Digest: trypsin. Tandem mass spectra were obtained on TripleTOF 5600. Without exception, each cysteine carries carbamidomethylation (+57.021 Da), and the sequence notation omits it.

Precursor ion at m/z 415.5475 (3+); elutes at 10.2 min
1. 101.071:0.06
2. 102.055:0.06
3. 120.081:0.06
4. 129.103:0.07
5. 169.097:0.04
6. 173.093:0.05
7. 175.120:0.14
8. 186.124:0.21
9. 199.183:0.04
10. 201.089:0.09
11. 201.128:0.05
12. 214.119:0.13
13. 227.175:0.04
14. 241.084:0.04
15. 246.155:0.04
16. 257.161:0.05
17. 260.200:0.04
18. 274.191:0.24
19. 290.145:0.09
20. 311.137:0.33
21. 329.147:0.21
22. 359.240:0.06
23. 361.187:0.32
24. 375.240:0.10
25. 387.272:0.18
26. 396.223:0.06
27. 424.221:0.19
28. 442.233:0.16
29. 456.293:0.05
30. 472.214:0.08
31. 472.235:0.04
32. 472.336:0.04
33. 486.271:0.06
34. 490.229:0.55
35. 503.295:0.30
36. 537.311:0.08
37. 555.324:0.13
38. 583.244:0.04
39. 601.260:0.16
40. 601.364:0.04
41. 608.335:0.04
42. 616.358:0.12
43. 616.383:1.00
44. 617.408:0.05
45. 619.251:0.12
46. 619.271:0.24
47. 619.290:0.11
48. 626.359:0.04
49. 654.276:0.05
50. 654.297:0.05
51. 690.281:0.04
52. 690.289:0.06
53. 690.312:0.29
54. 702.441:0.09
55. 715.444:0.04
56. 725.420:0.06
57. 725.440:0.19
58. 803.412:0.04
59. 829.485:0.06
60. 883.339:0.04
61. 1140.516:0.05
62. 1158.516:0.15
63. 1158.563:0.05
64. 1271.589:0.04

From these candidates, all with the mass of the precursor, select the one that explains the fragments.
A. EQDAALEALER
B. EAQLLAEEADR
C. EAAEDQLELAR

B fits best. Matched b and y ions per candidate: 1 for A, 11 for B and 5 for C.

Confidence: confident, 99%
Ion assignments: y1 (175.120), y2 (290.145), y3 (361.187), y4 (490.229), y5 (619.271), y6 (690.312), b2 (201.089), b3 (329.147), b4 (442.233), b5 (555.324), b6 (626.359), y4-H2O (472.214), y5-H2O (601.260), b3-H2O (311.137), b4-H2O (424.221), b5-H2O (537.311), b6-H2O (608.335), a1 (102.055), a2 (173.093), internal LL-CO (199.183), internal LL (227.175), Imm-Q (101.071)